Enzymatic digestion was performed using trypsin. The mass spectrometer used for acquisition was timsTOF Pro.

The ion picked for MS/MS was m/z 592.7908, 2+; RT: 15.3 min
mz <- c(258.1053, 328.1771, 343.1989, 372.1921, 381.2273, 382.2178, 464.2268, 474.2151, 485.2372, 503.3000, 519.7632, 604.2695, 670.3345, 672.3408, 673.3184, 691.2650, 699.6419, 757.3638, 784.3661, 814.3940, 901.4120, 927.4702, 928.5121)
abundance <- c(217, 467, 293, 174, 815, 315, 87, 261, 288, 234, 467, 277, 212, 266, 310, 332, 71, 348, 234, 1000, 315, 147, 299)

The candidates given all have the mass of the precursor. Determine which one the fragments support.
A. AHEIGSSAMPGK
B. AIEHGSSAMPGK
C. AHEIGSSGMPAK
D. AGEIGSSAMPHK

The peptide is AGEIGSSAMPHK (D). How many b and y ions does each candidate match? 0 for A, 0 for B, 0 for C and 8 for D.

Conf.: 99%
Assigned peaks: 381.2273 y3+, 670.3345 y6+, 757.3638 y7+, 814.3940 y8+, 927.4702 y9+, 258.1053 b3+, 673.3184 b8+, 901.4120 b10+, 519.7632 y10-H2O++